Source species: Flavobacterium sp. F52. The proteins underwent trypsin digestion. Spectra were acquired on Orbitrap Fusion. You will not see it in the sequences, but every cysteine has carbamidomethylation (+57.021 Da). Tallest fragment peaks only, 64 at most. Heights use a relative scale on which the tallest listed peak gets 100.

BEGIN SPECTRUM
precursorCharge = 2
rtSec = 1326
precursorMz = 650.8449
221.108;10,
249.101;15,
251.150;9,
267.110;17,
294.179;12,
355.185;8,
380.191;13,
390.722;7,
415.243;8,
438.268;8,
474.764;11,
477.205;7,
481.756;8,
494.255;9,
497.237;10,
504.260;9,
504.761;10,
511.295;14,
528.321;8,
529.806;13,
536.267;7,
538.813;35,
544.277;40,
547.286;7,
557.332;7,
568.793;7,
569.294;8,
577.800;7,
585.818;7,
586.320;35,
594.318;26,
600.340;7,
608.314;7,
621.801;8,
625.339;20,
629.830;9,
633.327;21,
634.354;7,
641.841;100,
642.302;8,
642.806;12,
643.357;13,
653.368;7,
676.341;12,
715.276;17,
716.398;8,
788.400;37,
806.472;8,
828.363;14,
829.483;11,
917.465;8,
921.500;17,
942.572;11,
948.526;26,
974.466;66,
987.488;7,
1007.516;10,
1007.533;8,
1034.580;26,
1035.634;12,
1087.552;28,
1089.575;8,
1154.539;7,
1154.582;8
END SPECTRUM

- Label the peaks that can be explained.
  [(249.101, "b_2-H2O"), (267.110, "b_2"), (294.179, "y_2"), (380.191, "b_3"), (477.205, "b_4-H2O"), (494.255, "y_4"), (504.260, "b_9(2+)"), (504.761, "b_9(2+) iso1"), (568.793, "b_10-H2O(2+)"), (569.294, "b_10-H2O(2+) iso1"), (577.800, "b_10(2+)"), (586.320, "y_10(2+)"), (641.841, "p-H2O(2+)"), (676.341, "b_6-H2O"), (806.472, "y_7"), (921.500, "y_8"), (1007.516, "b_9"), (1034.580, "y_9"), (1154.582, "b_10")]

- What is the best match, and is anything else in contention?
  - EHLDKAIEAFK	very strong

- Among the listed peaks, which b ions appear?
  b2, b3, b9 and b10.

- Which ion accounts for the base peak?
  m/z: 641.841 | Ion: p-H2O(2+) | Description: the whole peptide after loss of water

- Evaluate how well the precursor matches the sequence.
  -5.4 ppm, based on a calculated m/z of 650.8484.